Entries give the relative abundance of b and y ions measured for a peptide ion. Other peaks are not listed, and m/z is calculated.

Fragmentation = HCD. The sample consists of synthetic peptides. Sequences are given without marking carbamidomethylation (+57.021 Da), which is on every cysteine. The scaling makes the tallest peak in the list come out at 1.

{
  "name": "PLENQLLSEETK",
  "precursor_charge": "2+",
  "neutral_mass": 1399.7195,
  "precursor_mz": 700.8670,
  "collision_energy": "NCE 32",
  "mz": [147.113, 211.144, 248.160, 340.187, 377.203, 454.230, 506.246, 582.288, 593.278, 695.372, 706.362, 808.456, 819.446, 895.488, 1061.547, 1190.590, 1303.674],
  "RelativeIntensity": [0.40, 0.46, 0.24, 0.20, 0.06, 0.14, 0.11, 0.12, 0.32, 0.12, 0.25, 0.16, 0.29, 1.00, 0.17, 0.36, 0.13],
  "assignment": ["y1", "b2", "y2", "b3", "y3", "b4", "y4", "b5", "y5", "b6", "y6", "b7", "y7", "b8", "y9", "y10", "y11"]
}

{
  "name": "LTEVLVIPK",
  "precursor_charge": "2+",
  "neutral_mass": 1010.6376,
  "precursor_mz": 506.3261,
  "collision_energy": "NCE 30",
  "mz": [147.113, 215.139, 244.166, 344.182, 357.250, 443.250, 449.784, 456.318, 556.334, 569.402, 655.403, 668.471, 797.513, 898.561],
  "RelativeIntensity": [0.18, 0.69, 0.89, 0.14, 0.32, 0.16, 0.14, 0.18, 0.10, 0.38, 0.12, 0.48, 1.00, 0.48],
  "assignment": ["y1", "b2", "y2", "b3", "y3", "b4", "y8 2+", "y4", "b5", "y5", "b6", "y6", "y7", "y8"]
}

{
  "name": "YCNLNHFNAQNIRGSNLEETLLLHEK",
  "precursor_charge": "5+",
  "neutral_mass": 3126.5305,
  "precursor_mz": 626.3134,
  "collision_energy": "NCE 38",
  "mz": [147.113, 207.111, 263.653, 276.155, 320.195, 324.101, 376.737, 401.669, 413.214, 438.144, 526.298, 532.224, 551.228, 597.278, 635.292, 639.382, 665.271, 752.466, 802.330, 853.514, 895.413, 933.508, 949.398, 952.434, 982.557, 1008.977, 1073.498, 1111.599, 1138.019],
  "RelativeIntensity": [0.20, 0.20, 0.03, 0.23, 0.06, 0.34, 0.04, 0.03, 1.00, 0.11, 0.61, 0.03, 0.06, 0.03, 0.08, 0.59, 0.03, 0.25, 0.07, 0.22, 0.07, 0.07, 0.04, 0.48, 0.12, 0.07, 0.08, 0.04, 0.04],
  "assignment": ["y1", "y3 2+", "y4 2+", "y2", "y5 2+", "b2", "y6 2+", "b6 2+", "y3", "b3", "y4", "b8 2+", "b4", "b15 3+", "b16 3+", "y5", "b5", "y6", "b6", "y7", "b15 2+", "y16 2+", "b7", "b16 2+", "y8", "b17 2+", "b18 2+", "y9", "b19 2+"]
}